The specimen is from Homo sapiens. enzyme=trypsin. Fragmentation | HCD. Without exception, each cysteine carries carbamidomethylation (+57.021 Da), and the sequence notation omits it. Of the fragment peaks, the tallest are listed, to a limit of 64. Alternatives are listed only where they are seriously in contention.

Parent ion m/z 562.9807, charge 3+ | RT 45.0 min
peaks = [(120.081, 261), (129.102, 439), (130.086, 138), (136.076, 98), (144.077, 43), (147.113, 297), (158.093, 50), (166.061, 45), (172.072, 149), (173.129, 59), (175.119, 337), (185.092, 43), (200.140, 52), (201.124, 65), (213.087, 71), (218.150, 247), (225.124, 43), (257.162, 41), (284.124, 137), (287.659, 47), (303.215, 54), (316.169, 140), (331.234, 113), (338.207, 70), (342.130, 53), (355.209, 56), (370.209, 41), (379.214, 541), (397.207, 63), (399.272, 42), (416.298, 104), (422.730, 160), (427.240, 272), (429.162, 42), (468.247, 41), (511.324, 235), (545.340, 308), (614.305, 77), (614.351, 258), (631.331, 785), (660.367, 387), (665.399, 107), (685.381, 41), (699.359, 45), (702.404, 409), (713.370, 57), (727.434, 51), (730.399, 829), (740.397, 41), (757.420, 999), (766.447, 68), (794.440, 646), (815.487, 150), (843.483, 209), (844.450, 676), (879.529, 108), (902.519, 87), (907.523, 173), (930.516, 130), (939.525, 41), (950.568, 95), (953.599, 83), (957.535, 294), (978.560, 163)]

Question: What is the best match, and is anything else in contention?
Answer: [Carbamyl]-RVQFGVLSPDELKR
Reliability: near certain, 99%

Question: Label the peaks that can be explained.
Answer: 120.081 is Imm-F; 158.093 is y1-NH3; 173.129 is int. LS-CO; 175.119 is y1; 185.092 is int. SP; 200.140 is y3-NH3++; 201.124 is int. LS; 213.087 is int. PD; 287.659 is b4++; 303.215 is y2; 316.169 is b5++; 342.130 is int. PDE; 370.209 is y6-H2O++; 379.214 is y6++; 399.272 is y3-NH3; 416.298 is y3; 422.730 is y7++; 427.240 is b3; 429.162 is int. SPDE; 545.340 is y4; 614.305 is b5-NH3; 631.331 is b5; 660.367 is y5; 702.404 is a6; 713.370 is b6-NH3; 730.399 is b6; 740.397 is y6-NH3; 757.420 is y6; 815.487 is a7; 843.483 is b7; 844.450 is y7; 902.519 is a8; 930.516 is b8; 939.525 is y8-H2O; 957.535 is y8

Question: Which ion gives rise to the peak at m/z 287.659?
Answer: For m/z 287.659, the assignment is b4++: the first 4 residues (RVQF), charge 2+.

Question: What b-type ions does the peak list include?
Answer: b3, b4, b5, b6, b7 and b8.

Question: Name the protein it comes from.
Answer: DNA-directed RNA polymerase II subunit RPB1 (POLR2A, P24928), residues 20 to 33.